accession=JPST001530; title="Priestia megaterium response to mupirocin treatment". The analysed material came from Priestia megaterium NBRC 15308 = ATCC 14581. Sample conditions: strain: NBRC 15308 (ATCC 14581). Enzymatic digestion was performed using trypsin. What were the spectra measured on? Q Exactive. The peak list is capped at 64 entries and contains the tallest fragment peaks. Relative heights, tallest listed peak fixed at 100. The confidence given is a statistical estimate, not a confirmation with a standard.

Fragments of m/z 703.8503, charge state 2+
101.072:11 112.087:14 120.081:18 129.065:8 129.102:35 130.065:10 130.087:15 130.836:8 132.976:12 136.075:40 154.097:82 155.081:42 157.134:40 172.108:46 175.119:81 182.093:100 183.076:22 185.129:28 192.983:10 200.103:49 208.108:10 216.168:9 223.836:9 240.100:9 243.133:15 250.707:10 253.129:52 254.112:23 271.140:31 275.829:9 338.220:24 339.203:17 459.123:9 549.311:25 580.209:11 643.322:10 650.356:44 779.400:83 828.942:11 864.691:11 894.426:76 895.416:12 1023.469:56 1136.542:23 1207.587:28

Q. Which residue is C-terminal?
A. Arginine, written R.

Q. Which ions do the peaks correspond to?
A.
- y(1) +R, 175.119
- y(4) +NFI, 549.311
- y(5) +T, 650.356
- y(6) +E, 779.400
- y(7) +D, 894.426
- y(8) +E, 1023.469
- y(9) +L, 1136.542
- y(10) +A, 1207.587
- b(2) +QA, 200.103
- b(3) +A, 271.140
- b(2)-H2O, 182.093
- b(2)-NH3, 183.076
- b(3)-H2O, 253.129
- b(3)-NH3, 254.112
- a(1), 101.072
- a(2), 172.108
- int. AL-CO, 157.134
- int. AL, 185.129
- int. LE, 243.133
- immonium R-NH3, 112.087
- immonium F, 120.081

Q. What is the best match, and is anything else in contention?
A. QAALEDETNFIR
Confidence in the match: high